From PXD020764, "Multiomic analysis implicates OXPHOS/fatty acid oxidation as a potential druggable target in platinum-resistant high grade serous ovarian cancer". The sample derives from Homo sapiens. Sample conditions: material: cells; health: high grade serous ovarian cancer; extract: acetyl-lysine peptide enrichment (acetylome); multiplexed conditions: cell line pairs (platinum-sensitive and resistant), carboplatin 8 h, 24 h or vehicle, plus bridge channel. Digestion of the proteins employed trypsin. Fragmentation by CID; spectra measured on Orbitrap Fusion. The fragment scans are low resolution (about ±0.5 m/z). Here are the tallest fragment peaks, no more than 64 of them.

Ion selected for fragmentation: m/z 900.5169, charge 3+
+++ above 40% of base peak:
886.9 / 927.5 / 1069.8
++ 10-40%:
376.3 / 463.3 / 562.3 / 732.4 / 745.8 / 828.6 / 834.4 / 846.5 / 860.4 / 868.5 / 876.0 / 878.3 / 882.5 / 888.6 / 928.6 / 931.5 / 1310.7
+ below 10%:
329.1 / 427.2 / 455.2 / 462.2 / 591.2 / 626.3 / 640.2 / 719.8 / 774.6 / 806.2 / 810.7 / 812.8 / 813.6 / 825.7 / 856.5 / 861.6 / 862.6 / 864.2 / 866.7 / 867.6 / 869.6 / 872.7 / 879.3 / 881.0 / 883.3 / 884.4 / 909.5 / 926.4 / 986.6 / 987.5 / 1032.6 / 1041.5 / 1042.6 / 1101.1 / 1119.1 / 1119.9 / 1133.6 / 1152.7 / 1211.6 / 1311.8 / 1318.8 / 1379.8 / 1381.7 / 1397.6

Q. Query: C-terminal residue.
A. Residue: lysine (K).

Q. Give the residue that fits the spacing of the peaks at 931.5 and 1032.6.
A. The spacing comes out at 101.1. That corresponds to threonine (T), residue mass 101.0.

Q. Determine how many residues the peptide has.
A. A total of 21 residues.

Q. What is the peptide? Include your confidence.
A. [TMT6plex]-VPSLTTVPQTQGQTTAQK[Acetyl]VSK[TMT6plex], probability 0.99

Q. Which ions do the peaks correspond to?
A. 376.3 [y1] | 463.3 [y2] | 562.3 [y3] | 732.4 [y4] | 860.4 [y5] | 931.5 [y6] | 1032.6 [y7] | 1133.6 [y8] | 1318.8 [y10] | 774.6 [y12²⁺] | 886.9 [y14²⁺] | 329.1 [b1] | 626.3 [b4] | 828.6 [b6] | 927.5 [b7] | 1152.7 [b9] | 1381.7 [b11] | 719.8 [b12²⁺] | 834.4 [b14²⁺] | 1069.8 [b18²⁺] | 1119.1 [b19²⁺] | 909.5 [b7-H2O] | 876.0 [b15-H2O²⁺] | 861.6 [y5 isotope] | 928.6 [b7 isotope]

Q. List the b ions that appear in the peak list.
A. b1, b4, b6, b7, b9, b11, b12, b14, b18 and b19.